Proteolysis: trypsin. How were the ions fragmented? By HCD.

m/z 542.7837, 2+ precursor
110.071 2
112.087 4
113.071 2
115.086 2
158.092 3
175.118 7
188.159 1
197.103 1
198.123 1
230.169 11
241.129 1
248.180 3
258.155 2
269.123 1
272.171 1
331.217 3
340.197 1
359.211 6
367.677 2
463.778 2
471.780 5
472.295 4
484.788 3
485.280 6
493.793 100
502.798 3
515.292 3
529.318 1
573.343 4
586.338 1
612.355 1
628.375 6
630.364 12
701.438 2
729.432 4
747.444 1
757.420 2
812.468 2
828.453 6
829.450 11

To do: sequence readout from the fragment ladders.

The neutral mass is 1083.553 Da for the 2+ precursor at m/z 542.7837.

b ions in order from the N-terminus, measured from a proton (1.007):
b1 359.211: +358.204 = E with the terminal +229.16
b2 472.295: +113.084 = L/I
b3 573.343: +101.048 = T
b4 630.364: +57.021 = G
b5 729.432: +99.068 = V
From the end of the b ladder to the whole peptide (MH+, less water): 337.12 = a gap of unknown composition

Sequence with mass gaps: (+229.16)-ELTGV[gap 337.12]. L = Leu or Ile.

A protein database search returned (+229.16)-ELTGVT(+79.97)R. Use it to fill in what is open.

337.12: T(+79.97)R, 337.115 by calculation
Total: 1083.553 Da calculated, 1083.553 Da from the precursor.

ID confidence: secure, 99%
Fragment assignments: 112.087 R-NH3 immonium, 158.092 y1-NH3+, 175.118 y1+, 230.169 whole tag, 258.155 y2-H3PO4+, 331.217 a1+, 359.211 b1+, 472.295 b2+, 493.793 precursor-H3PO4++, 515.292 y5-H3PO4+, 573.343 b3+, 612.355 b4-H2O+, 628.375 y6-H3PO4+, 630.364 b4+, 701.438 a5+, 729.432 b5+, 812.468 b6-H3PO4+